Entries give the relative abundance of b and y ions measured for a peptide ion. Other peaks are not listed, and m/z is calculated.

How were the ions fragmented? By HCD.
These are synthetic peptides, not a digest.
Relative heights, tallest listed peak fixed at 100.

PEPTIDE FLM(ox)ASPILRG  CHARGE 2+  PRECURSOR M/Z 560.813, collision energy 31
	232.140   6 "y2+"
	261.160   32 "b2+"
	278.184   3 "y5++"
	321.700   1 "y6++"
	345.224   6 "y3+"
	408.195   25 "b3+"
	430.737   26 "y8++"
	458.309   2 "y4+"
	479.232   5 "b4+"
	487.279   18 "y9++"
	555.361   99 "y5+"
	566.264   5 "b5+"
	642.393   64 "y6+"
	713.430   100 "y7+"
	860.466   85 "y8+"
	973.550   3 "y9+"

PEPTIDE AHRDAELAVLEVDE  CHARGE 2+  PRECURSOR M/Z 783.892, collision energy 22
	148.060   9 "y1+"
	209.103   2 "b2+"
	263.087   13 "y2+"
	362.156   12 "y3+"
	432.720   6 "b8++"
	482.254   23 "b9++"
	491.198   8 "y4+"
	538.796   25 "b10++"
	603.317   100 "b11++"
	604.282   16 "y5+"
	652.852   45 "b12++"
	680.311   3 "b6+"
	703.351   5 "y6+"
	710.365   38 "b13++"
	774.388   17 "y7+"
	793.395   8 "b7+"
	864.432   12 "b8+"
	887.472   2 "y8+"
	963.501   29 "b9+"
	1076.585   17 "b10+"
	1205.627   13 "b11+"
	1304.696   4 "b12+"

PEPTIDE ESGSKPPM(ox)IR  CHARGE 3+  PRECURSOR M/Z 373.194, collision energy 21
	175.119   1 "y1+"
	217.082   1 "b2+"
	266.649   2 "y4++"
	288.203   6 "y2+"
	315.176   22 "y5++"
	379.223   34 "y6++"
	422.739   17 "y7++"
	435.238   4 "y3+"
	451.250   100 "y8++"
	494.766   15 "y9++"
	532.291   9 "y4+"
	629.344   40 "y5+"